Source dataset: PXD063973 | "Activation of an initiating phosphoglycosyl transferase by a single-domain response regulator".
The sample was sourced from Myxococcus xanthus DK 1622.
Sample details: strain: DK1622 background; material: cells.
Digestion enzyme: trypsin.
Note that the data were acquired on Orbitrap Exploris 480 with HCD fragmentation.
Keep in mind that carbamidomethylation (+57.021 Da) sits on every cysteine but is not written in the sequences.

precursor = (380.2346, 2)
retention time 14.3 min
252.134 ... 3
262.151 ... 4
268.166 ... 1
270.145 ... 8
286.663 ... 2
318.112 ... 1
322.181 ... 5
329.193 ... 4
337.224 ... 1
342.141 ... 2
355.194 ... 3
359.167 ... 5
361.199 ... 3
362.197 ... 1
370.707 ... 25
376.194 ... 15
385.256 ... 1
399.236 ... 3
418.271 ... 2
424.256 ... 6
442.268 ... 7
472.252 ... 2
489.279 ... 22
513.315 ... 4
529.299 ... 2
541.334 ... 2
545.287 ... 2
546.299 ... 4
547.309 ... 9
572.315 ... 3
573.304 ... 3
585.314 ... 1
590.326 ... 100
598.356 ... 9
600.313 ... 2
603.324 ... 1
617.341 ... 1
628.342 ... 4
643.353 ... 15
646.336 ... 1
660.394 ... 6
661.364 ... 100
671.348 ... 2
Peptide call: VLEGTLK 90%
PTMs: none; Molecular formula: C34H62N8O11; Monoisotopic mass: 758.4538 Da; Matched intensity: 10%; Backbone bonds with an ion: 3 of 6; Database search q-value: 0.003; Protein: Elongation factor 4 (lepA, Q1D6M1); Observed mass: 758.455 Da; Order taken from the database: G4-K7
Annotation:
ion	m/z
y(6)-NH3++	322.181
y(4)	418.271
y(5)-H2O	529.299
y(5)	547.309
y(6)-NH3	643.353
y(6)	660.394
Probably mixed in: MDALPGR, 2+, precursor 380.19. Ions: b(3) 318.112, y(3) 329.193, y(5) 513.315, y(6) 628.342